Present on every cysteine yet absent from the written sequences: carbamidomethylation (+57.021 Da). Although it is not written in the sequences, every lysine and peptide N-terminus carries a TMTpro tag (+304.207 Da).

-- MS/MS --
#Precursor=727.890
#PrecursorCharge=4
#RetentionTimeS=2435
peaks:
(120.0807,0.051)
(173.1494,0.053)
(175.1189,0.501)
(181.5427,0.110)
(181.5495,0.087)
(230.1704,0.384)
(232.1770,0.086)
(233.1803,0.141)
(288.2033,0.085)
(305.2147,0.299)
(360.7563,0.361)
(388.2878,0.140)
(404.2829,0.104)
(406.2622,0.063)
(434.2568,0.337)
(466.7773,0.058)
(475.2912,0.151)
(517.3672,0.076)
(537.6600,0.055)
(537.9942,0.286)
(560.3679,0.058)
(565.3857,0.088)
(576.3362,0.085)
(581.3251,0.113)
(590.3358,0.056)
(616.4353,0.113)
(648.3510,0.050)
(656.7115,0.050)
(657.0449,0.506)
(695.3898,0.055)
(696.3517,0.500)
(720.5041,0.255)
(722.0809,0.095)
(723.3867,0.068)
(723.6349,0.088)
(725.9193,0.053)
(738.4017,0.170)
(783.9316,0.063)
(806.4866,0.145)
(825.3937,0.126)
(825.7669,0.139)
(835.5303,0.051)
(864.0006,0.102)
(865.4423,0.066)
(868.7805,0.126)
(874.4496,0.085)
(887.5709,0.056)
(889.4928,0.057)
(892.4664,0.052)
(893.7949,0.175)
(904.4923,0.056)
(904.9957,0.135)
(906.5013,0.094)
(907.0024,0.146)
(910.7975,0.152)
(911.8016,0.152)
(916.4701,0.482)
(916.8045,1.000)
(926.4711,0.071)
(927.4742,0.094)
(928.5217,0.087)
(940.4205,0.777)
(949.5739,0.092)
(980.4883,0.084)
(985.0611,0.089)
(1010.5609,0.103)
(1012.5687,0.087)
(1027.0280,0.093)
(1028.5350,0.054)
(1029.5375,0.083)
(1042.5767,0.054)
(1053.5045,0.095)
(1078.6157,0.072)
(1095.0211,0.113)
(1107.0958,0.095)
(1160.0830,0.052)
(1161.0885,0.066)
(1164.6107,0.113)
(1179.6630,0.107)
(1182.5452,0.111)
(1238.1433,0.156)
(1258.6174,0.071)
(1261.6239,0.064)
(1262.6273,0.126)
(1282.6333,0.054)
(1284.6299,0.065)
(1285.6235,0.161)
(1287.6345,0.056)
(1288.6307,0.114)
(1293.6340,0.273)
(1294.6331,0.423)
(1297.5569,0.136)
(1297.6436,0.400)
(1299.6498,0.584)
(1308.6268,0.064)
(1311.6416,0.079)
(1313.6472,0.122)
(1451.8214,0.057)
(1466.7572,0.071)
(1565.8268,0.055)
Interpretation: EFDEDLEDKTENDKIR
Confidence in the match: 99%
Other candidates: n/a
Chemical formula: C107[13C]21H205N25[15N]6O44; Calculated mass: 2907.5283 Da; Backbone bonds with an ion: 15 of 15; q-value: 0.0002; From protein: Neuronal-specific septin-3 (Septin3, Q9Z1S5); Observed mass: 2907.531 Da
Ion assignments:
imm(F): 120.0807
y(1): 175.1189
y(2): 288.2033
intact tag: 305.2147
y(3)++: 360.7563
a(1): 406.2622
b(1): 434.2568
y(5)-NH3++: 466.7773
y(5)++: 475.2912
y(8)+++: 537.9942
y(9)+++: 576.3362
b(2): 581.3251
y(7)++: 590.3358
y(11)+++: 657.0449
y(12)+++: 695.3898
b(3): 696.3517
y(3): 720.5041
precursor-H2O++++: 723.3867
precursor-NH3++++: 723.6349
y(13)+++: 738.4017
y(8)++: 806.4866
b(4): 825.3937
y(15)+++: 825.7669
y(4): 835.5303
y(9)++: 864.0006
b(9)++: 865.4423
b(14)+++: 874.4496
y(10)++: 928.5217
b(5): 940.4205
y(5): 949.5739
b(11)++: 980.4883
y(11)++: 985.0611
y(12)++: 1042.5767
b(6): 1053.5045
y(6): 1078.6157
b(13)++: 1095.0211
y(13)++: 1107.0958
y(14)++: 1164.6107
y(7): 1179.6630
b(7): 1182.5452
y(15)++: 1238.1433

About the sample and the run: Origin (species): Mus musculus. The study compares seven quantitative proteomics strategies (label-free DDA, BoxCar, DIA, and several TMTpro methods including MS2, SPS-MS3, real-time search and complementary ion quantification) on cerebellum from wild type and Fmr1 knockout mice, a model of Fragile X Syndrome. Four biological replicates per genotype, each pooled from three mice, were prepared. In TMT runs all samples of both genotypes are multiplexed in one run. The sample: material: cerebellum; tmt mix: wild type and Fmr1 knockout. Digested with trypsin. These are HCD spectra acquired on Orbitrap Eclipse.